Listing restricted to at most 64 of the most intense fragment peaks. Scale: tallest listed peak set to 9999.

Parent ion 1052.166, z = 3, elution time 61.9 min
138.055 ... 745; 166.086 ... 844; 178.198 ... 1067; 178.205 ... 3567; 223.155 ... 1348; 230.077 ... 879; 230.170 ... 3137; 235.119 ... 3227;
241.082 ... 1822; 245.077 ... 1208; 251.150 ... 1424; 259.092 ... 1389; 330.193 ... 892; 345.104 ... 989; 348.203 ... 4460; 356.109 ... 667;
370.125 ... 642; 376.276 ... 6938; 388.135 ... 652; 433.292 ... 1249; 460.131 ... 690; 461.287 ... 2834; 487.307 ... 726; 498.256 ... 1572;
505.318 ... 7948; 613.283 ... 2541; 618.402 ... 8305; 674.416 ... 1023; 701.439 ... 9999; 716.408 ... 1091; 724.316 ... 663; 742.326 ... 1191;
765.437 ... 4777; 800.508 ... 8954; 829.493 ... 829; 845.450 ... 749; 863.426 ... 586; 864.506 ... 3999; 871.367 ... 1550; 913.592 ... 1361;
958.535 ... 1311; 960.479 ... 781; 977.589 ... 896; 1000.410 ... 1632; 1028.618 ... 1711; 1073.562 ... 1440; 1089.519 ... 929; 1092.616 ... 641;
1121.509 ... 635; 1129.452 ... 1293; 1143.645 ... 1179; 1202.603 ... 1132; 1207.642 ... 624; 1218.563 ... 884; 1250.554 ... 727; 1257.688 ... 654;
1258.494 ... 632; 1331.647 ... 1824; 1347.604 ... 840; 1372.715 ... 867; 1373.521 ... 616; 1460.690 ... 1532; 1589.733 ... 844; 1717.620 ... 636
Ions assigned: 223.155 [internal HI-CO] | 230.077 [internal DN] | 230.170 [whole tag] | 235.119 [internal PH] | 241.082 [internal EE-H2O] | 245.077 [internal ED] | 251.150 [internal HI] | 259.092 [internal EE] | 330.193 [b_3-H2O] | 345.104 [internal DND] | 348.203 [b_3] | 370.125 [internal EEE-H2O] | 376.276 [y_1] | 388.135 [internal EEE] | 433.292 [a_4] | 460.131 [internal DNDD] | 461.287 [b_4] | 487.307 [y_2-H2O] | 498.256 [internal PGTLE] | 505.318 [y_2] | 613.283 [internal PGTLED] | 618.402 [y_3] | 701.439 [y_4-CH4SO] | 716.408 [b_7] | 765.437 [y_4] | 800.508 [y_5-CH4SO] | 829.493 [b_8] | 864.506 [y_5] | 913.592 [y_6-CH4SO] | 958.535 [b_9] | 977.589 [y_6] | 1028.618 [y_7-CH4SO] | 1073.562 [b_10] | 1092.616 [y_7] | 1143.645 [y_8-CH4SO] | 1202.603 [b_11] | 1207.642 [y_8] | 1257.688 [y_9-CH4SO] | 1331.647 [b_12] | 1347.604 [y_21^2] | 1372.715 [y_10-CH4SO] | 1460.690 [b_13] | 1589.733 [b_14]
Peptide matches:
1) IPHIPGTLEDEEEEEDNDDIVM[+15.9949]LEK[+229.1629] 0.99
Modifications: oxidation on M22 and a TMT 6/10/11-plex tag on K25 | Elemental formula: C131[13C]4H213N30[15N]O53S | Calculated mass: 3153.4750 Da | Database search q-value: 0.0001 | Organism: Mus musculus | Measured neutral mass: 3153.476 Da

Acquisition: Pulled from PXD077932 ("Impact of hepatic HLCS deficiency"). The sample was taken from Mus musculus. Sample conditions: run type: fraction series; material: liver; genotype: Hlcs floxed; time: 24 h fasted; tmt mix: eGFP-injected control and iCre-injected Hlcs liver knockout; fraction: 8. The protease here was trypsin. The spectra come from Orbitrap Fusion Lumos, and fragmentation was by HCD.